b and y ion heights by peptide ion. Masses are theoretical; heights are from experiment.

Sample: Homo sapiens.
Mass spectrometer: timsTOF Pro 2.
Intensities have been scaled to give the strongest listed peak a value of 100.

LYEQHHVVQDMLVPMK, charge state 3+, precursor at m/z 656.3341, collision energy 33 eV
[625.30 100] "b10(2+)",[845.92 75] "y14(2+)",[796.90 67] "b13(2+)",[927.46 55] "y15(2+)",
[503.76 42] "b8(2+)",[690.82 41] "b11(2+)",[747.36 35] "b12(2+)",[375.21 34] "y3",
[961.48 31] "y8",[406.20 27] "b3",[454.22 26] "b7(2+)",[481.25 24] "y8(2+)",
[648.84 23] "y11(2+)",[278.15 21] "y2",[474.27 21] "y4",[1060.55 19] "y9",
[808.37 18] "b6",[833.43 16] "y7",[534.26 15] "b4",[530.78 15] "y9(2+)",
[277.15 15] "b2",[1159.62 13] "y10",[907.44 13] "b7",[567.79 12] "b9(2+)",
[781.40 12] "y13(2+)",[845.42 12] "b14(2+)",[717.37 11] "y12(2+)",[1249.60 10] "b10",
[671.31 10] "b5",[404.69 10] "b6(2+)",[718.40 9] "y6",[1296.68 9] "y11",
[1134.57 9] "b9",[1006.51 7] "b8",[587.36 3] "y5"

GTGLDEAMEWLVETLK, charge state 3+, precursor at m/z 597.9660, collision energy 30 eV
[490.29 100] "y4",[444.21 93] "b5",[1219.64 72] "y10",[904.37 66] "b9",
[644.29 65] "b7",[589.36 62] "y5",[573.25 52] "b6",[702.44 52] "y6",
[361.24 51] "y3",[775.33 51] "b8",[888.52 48] "y7",[1148.60 47] "y9",
[1090.45 39] "b10",[1576.79 9] "y13"

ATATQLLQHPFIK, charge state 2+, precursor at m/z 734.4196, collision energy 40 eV
[504.32 100] "y4",[995.60 69] "y8",[699.40 39] "b7",[641.38 37] "y5",
[882.52 37] "y7",[407.27 31] "y3",[964.52 28] "b9",[473.24 23] "b5",
[827.46 21] "b8",[1123.66 19] "y9",[586.32 17] "b6",[1224.71 17] "y10",
[1061.57 15] "b10",[769.44 8] "y6"